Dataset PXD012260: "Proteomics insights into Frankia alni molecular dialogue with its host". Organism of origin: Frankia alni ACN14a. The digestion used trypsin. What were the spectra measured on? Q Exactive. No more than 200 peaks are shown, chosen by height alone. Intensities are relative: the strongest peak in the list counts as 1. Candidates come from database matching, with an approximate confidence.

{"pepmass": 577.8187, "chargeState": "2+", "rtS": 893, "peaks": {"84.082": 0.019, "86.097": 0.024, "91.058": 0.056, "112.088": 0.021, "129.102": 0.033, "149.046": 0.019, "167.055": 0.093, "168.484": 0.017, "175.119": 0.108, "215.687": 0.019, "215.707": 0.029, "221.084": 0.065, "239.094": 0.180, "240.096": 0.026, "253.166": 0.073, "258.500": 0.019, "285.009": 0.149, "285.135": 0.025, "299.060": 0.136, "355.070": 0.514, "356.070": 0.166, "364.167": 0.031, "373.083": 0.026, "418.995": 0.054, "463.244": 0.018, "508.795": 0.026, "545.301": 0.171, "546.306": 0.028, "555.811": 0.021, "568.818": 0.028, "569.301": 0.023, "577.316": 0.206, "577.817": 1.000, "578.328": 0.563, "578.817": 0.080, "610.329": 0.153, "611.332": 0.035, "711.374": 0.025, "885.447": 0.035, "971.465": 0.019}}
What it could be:
#1 LRGAPDTPTAR	strong, 90%
Calculated monoisotopic mass: 1153.6204 Da
Mass error: +2.1 ppm
Intensity explained: 40%
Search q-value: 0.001
Taxon: Frankia alni
Residues the ladder does not order: L1-R2, G3-D6, P8-A10
Assignments: 86.097 imm(L/I), 112.088 imm(R-NH3), 175.119 y1, 253.166 b2-NH3, 545.301 y5, 546.306 y5 isotope, 568.818 prec-H2O++, 569.301 prec-NH3++, 577.817 prec++, 610.329 b6, 611.332 b6 isotope, 711.374 b7, 885.447 y9